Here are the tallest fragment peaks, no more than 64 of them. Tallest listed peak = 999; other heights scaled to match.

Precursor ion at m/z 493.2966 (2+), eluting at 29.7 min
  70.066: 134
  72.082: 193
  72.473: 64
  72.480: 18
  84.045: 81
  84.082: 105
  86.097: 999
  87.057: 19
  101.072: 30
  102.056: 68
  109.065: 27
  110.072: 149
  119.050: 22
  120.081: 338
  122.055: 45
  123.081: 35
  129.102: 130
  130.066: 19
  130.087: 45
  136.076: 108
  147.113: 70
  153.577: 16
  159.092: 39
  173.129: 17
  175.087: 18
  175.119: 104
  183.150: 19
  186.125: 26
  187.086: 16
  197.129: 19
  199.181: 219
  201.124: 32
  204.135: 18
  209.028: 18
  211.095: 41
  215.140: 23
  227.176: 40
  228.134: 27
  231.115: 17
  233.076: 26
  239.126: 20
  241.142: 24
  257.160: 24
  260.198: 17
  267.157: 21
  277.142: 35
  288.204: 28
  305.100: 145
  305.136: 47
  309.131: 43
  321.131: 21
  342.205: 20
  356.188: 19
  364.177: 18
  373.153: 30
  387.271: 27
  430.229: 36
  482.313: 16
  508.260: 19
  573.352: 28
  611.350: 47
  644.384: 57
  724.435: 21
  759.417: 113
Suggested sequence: LLDAWLVR, 0.98
Modified residues: none | Precursor error: +3.0 ppm | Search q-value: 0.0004 | Protein: Transcriptional activator protein, LysR family (NITMOv2_2984, A0A0K2GEV7) | Residues: 208-215 | Residues whose order the peaks leave open: L6-V7
Peak assignments: y1 (175.119), y3 (387.271), y4 (573.352), y5 (644.384), y6 (759.417), b2 (227.176), b3 (342.205), y2-NH3 (257.160), a2 (199.181), internal-DAW (373.153), imm(V) (72.082), imm(L/I) (86.097), imm(W) (159.092)

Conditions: The material is from Nitrospira moscoviensis. Experimental condition: strain: M-1; genome: NZ_CP011801.1; material: cells; medium: NOB mineral salts medium with nitrite; setting: membrane bioreactor, steady state; extract: membrane protein fraction (DDM solubilised). Proteolysis was carried out with trypsin. MS instrument: Q Exactive.